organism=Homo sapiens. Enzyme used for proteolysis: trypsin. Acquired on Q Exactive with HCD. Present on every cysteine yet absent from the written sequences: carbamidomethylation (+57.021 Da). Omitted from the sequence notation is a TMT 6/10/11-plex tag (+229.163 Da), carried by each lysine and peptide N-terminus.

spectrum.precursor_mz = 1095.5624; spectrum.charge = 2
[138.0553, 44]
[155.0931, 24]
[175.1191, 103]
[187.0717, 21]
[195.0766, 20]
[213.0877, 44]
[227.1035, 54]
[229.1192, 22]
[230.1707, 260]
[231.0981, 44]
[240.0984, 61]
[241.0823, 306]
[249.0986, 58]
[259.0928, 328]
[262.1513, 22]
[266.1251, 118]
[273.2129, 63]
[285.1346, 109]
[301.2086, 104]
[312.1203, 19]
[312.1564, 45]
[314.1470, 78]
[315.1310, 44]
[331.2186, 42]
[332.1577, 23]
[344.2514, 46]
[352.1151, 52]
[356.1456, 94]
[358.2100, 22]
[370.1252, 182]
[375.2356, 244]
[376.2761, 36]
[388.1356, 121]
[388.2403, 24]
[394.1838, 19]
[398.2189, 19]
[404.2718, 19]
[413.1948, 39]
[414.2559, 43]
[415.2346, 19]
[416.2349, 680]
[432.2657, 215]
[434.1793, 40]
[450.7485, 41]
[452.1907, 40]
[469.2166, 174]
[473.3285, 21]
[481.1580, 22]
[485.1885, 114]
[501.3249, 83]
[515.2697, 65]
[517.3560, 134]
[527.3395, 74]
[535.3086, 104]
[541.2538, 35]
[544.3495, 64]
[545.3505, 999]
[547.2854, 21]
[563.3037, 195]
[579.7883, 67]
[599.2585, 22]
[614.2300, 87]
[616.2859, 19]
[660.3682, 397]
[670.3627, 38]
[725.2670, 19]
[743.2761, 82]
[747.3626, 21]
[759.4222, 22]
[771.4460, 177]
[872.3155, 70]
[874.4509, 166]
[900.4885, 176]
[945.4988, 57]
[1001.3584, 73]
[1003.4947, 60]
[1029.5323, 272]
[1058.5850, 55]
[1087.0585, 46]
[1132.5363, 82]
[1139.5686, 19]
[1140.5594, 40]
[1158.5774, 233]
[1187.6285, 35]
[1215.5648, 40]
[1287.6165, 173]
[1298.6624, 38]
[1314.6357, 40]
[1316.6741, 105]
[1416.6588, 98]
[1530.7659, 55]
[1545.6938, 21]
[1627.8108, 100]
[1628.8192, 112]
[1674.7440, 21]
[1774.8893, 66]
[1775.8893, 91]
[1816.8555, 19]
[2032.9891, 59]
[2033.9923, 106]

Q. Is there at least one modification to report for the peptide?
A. No, nothing to report.

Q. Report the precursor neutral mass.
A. 2189.110 Da, calculated as (m/z − 1.00728) × 2.

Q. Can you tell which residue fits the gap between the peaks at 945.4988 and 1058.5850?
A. The spacing comes out at 113.0862. That corresponds to leucine or isoleucine (L/I), residue mass 113.0841.

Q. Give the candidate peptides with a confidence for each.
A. ADFPVDEELGLDLGDLSR
ID confidence: 99%
Close rivals: none found

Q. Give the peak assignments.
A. {"175.1191": "y1", "230.1707": "whole tag", "262.1513": "y2", "273.2129": "a1", "301.2086": "b1", "312.1564": "int(PVD)", "358.2100": "y3-NH3", "375.2356": "y3", "388.2403": "a2", "416.2349": "b2", "535.3086": "a3", "547.2854": "y5", "563.3037": "b3", "759.4222": "b5", "874.4509": "b6", "945.4988": "y9", "1003.4947": "b7", "1058.5850": "y10", "1087.0585": "parent-NH3++", "1132.5363": "b8", "1187.6285": "y11", "1298.6624": "y12-H2O", "1316.6741": "y12", "1530.7659": "b12", "1627.8108": "y15", "1628.8192": "y15 iso1", "1774.8893": "y16", "1775.8893": "y16 iso1"}

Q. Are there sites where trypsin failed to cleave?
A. Zero missed sites.

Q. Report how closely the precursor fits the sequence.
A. Error in ppm: +2.2 (calculated m/z 1095.5600).

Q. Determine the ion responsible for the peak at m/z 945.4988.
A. What appears at m/z 945.4988 is y9, namely the last 9 residues (GLDLGDLSR), charge 1+.

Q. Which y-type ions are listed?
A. y1, y2, y3, y5, y9, y10, y11, y12, y15 and y16.